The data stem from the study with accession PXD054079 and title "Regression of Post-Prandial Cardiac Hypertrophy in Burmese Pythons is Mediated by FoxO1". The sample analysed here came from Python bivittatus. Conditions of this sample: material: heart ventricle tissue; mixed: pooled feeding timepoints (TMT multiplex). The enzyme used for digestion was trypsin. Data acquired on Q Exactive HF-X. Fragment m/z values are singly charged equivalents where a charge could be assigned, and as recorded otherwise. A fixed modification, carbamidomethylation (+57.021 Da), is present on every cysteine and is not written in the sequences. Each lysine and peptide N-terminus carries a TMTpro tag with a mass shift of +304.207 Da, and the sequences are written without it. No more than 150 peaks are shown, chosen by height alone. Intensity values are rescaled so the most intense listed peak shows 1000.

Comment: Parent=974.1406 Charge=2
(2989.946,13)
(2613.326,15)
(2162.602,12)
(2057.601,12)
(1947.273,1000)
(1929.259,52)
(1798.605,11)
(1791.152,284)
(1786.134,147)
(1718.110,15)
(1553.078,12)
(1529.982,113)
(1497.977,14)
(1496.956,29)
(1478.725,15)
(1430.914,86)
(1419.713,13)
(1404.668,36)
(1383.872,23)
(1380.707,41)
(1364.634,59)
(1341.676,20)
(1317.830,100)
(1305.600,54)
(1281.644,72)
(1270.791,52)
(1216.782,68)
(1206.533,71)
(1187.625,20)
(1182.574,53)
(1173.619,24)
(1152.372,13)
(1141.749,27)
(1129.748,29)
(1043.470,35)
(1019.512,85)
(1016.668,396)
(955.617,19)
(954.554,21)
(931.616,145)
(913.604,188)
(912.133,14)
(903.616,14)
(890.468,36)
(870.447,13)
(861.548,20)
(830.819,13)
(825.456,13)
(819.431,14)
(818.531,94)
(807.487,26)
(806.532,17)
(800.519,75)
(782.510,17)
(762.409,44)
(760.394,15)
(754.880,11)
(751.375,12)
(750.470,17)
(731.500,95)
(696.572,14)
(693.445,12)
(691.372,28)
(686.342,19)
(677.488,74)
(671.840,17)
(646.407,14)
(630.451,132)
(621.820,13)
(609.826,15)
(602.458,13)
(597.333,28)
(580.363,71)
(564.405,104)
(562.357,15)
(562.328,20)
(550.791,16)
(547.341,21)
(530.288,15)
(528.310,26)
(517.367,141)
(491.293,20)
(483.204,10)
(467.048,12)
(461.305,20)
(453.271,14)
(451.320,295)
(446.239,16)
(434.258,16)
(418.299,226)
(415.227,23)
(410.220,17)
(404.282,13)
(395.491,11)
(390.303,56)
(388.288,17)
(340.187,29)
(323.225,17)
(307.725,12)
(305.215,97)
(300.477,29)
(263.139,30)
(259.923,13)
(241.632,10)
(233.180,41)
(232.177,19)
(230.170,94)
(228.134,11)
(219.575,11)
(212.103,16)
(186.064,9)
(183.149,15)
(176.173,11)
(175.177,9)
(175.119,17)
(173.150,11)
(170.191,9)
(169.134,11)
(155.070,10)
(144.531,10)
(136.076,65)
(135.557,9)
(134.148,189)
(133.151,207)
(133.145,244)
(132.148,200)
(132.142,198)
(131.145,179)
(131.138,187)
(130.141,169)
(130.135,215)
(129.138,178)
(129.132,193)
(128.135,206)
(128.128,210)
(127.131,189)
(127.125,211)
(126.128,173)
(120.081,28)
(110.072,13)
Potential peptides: {"IVLTSLPLEILK": "very strong"}
Modifications: only the fixed ones; Calculated mass: 1946.2677 Da; Error: -0.5 ppm; Share of listed intensity explained: 73%; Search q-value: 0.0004; From protein: F-box only protein 40 (FBXO40, A0A9F5ISD7); Position in protein: 551-562; Measured neutral mass: 1946.267 Da
Identified fragments:
126.128: reporter ion
127.125: reporter ion
127.131: reporter ion
128.128: reporter ion
128.135: reporter ion
129.132: reporter ion
129.138: reporter ion
130.135: reporter ion
130.141: reporter ion
131.138: reporter ion
131.145: reporter ion
132.142: reporter ion
132.148: reporter ion
133.145: reporter ion
133.151: reporter ion
134.148: reporter ion
305.215: tag ion
340.187: int. PLE
390.303: a1
418.299: b1
451.320: y1
453.271: int. LPLE
517.367: b2
564.405: y2
602.458: a3
630.451: b3
677.488: y3
731.500: b4
800.519: b5-H2O
806.532: y4
818.531: b5
903.616: a6
913.604: b6-H2O
931.616: b6
1016.668: y6
1129.748: y7
1141.749: b8
1216.782: y8
1270.791: b9
1317.830: y9
1383.872: b10
1430.914: y10
1496.956: b11
1529.982: y11
1947.273: precursor